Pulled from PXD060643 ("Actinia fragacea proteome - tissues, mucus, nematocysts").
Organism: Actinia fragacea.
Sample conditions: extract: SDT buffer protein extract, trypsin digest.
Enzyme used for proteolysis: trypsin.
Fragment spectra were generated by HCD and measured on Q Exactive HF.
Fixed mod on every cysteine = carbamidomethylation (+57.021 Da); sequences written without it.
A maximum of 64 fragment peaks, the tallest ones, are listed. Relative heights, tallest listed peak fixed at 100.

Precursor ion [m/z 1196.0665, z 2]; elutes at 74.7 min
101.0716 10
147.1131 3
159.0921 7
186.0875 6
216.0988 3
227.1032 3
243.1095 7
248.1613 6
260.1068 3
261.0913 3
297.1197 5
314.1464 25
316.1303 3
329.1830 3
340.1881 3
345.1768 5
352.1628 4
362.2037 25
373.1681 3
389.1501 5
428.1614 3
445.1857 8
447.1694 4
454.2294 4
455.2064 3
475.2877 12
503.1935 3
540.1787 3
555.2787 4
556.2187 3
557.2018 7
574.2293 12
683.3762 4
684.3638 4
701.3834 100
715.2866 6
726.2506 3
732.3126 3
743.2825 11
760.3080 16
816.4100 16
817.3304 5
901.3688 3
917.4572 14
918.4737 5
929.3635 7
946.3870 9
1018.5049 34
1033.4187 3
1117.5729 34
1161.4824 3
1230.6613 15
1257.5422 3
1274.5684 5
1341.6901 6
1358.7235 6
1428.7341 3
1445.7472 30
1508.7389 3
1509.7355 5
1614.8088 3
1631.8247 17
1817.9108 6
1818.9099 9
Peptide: ANQMEWWSQIVTTDPEINTK
Posterior probability: 0.99
Formula: C105H159N27O35S | Calculated monoisotopic mass: 2390.1213 Da | Error: -1.2 ppm | Cleavages seen: 17 of 19 | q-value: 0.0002 | From protein: Nuclear migration protein nudC (LOC116291333, A0A6P8HF53)
Peak annotations:
y1: 147.1131
y2: 248.1613
y3: 362.2037
y4: 475.2877
y6: 701.3834
y7: 816.4100
y8: 917.4572
y9: 1018.5049
y10: 1117.5729
y11: 1230.6613
y12: 1358.7235
y13: 1445.7472
y14: 1631.8247
y15: 1817.9108
b2: 186.0875
b3: 314.1464
b4: 445.1857
b5: 574.2293
b6: 760.3080
b7: 946.3870
b8: 1033.4187
b9: 1161.4824
b10: 1274.5684
y3-17: 345.1768
y6-18: 683.3762
y12-17: 1341.6901
y13-17: 1428.7341
y14-17: 1614.8088
b3-17: 297.1197
b4-17: 428.1614
b5-18: 556.2187
b5-17: 557.2018
b6-17: 743.2825
b7-17: 929.3635
b10-17: 1257.5422
a6: 732.3126
int SQ: 216.0988
int PE: 227.1032
int NQ: 243.1095
int QM: 260.1068
int ME: 261.0913
int EW: 316.1303
int SQI: 329.1830
int PEI: 340.1881
int WW: 373.1681
int QME: 389.1501
int MEW: 447.1694
int PEIN: 454.2294
int NQME: 503.1935
int PEINT: 555.2787
immonium Q: 101.0716
immonium W: 159.0921
y15+i: 1818.9099